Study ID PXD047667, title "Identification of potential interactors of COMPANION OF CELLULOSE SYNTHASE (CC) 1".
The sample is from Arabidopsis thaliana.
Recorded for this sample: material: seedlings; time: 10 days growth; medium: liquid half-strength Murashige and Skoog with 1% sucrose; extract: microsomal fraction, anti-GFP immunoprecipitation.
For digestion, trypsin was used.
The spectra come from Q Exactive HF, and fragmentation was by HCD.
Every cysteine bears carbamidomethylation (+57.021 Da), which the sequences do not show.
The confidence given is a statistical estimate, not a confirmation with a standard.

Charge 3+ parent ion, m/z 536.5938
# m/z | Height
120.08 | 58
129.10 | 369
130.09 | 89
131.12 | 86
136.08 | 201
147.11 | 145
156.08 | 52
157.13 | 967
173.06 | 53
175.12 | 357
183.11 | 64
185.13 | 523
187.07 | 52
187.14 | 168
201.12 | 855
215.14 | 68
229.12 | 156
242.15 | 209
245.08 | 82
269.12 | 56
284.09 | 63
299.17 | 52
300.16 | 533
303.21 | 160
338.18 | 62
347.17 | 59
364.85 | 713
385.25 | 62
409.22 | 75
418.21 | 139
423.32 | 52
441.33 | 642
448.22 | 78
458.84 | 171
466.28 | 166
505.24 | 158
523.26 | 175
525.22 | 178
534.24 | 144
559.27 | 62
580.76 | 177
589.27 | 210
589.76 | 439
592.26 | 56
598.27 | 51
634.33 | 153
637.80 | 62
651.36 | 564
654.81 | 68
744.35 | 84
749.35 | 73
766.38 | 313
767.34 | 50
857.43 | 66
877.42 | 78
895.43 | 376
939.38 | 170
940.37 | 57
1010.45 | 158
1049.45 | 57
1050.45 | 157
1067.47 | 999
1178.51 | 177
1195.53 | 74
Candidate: LADLQGDEDNAYRK - secure, 99%
Modifications: none; Monoisotopic mass: 1606.7587 Da; Precursor mass error: +0.5 ppm; Share of listed intensity explained: 67%; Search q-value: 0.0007; From protein: Small ribosomal subunit protein eS1z (RPS3AA, Q9CAV0); Measured neutral mass: 1606.760 Da; Stretches of unproven order: L1-A2, N10-A11
Annotation:
y_1-H2O	129.10
y_1-NH3	130.09
imm. Y	136.08
y_1	147.11
a_2	157.13
internal GD	173.06
b_2	185.13
internal AD	187.07
internal DL-CO	201.12
internal DL	229.12
internal LQ	242.15
internal DE	245.08
internal LQG	299.17
b_3	300.16
y_2	303.21
y_7^2+	448.22
y_3	466.28
y_9^2+	534.24
y_10-H2O^2+	589.27
y_10-NH3^2+	589.76
y_10^2+	598.27
y_5-NH3	634.33
y_5	651.36
y_11^2+	654.81
y_6-NH3	749.35
y_6	766.38
y_7-H2O	877.42
y_7	895.43
y_8	1010.45
y_9-H2O	1049.45
y_9-NH3	1050.45
y_9	1067.47
y_10-NH3	1178.51
y_10	1195.53